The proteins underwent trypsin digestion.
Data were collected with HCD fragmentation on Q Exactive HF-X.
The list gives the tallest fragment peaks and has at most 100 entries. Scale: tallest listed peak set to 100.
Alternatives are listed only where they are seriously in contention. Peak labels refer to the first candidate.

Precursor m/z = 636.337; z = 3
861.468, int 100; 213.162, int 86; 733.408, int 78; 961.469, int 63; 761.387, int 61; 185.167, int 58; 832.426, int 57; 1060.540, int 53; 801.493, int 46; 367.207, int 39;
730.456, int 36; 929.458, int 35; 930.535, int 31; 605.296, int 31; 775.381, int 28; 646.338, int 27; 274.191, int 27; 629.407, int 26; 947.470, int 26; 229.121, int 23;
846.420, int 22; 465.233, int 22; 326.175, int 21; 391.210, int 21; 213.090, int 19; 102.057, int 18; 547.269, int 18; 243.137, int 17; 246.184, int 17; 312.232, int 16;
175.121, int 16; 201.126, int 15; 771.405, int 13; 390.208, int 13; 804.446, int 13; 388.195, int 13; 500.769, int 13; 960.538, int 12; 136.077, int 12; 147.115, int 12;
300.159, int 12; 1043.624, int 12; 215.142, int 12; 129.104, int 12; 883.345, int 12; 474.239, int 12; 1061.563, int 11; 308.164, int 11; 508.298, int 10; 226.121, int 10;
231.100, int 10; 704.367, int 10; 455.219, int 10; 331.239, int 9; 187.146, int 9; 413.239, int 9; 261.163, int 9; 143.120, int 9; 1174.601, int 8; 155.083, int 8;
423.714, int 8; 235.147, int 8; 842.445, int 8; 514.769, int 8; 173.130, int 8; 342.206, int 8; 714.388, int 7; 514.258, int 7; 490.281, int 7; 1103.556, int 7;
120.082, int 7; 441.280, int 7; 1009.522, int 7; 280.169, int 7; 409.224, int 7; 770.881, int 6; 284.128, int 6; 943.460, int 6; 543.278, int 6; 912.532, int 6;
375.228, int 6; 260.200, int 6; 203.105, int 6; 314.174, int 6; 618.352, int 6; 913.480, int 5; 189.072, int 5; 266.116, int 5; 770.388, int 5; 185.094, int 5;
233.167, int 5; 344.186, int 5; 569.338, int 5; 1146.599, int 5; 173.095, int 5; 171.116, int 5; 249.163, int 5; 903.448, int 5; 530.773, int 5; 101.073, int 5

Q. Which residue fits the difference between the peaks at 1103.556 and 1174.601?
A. A difference of 71.045 is observed; it matches alanine (A), residue mass 71.037.

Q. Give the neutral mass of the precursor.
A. 1905.989 Da, which is the difference m/z − 1.00728 multiplied by 3.

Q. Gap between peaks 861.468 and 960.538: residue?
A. Subtraction gives 99.070, which matches the residue mass of valine (V) (99.068).

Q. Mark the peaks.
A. immonium Q = 101.073 | immonium E = 102.057 | immonium F = 120.082 | immonium Y = 136.077 | y_1+ = 175.121 | internal GAP = 226.121 | internal VEA = 300.159 | y_6++ = 367.207 | b_6++ = 388.195 | y_3+ = 409.224 | b_7++ = 423.714 | b_8-H2O++ = 465.233 | b_8++ = 474.239 | y_4-H2O+ = 490.281 | y_4+ = 508.298 | b_9-H2O++ = 514.769 | b_10-H2O++ = 543.278 | b_4+ = 547.269 | b_5+ = 646.338 | y_6+ = 733.408 | b_6+ = 775.381 | y_7+ = 804.446 | b_7+ = 846.420 | y_8+ = 861.468 | b_8-H2O+ = 929.458 | b_8+ = 947.470 | y_9+ = 960.538 | b_10+ = 1103.556 | a_11+ = 1146.599 | b_11+ = 1174.601

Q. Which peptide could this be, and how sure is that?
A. REFNVEATVGAPQVAYR
Reliability: 0.99
Likely also present: VLVEAGVSEDVR (2+), giving b_2+ = 213.162 | y_2+ = 274.191 | b_3+ = 312.232 | b_6+ = 569.338 | y_5+ = 605.296 | y_6+ = 704.367 | y_7+ = 761.387 | y_8+ = 832.426 | y_9+ = 961.469 | y_10+ = 1060.540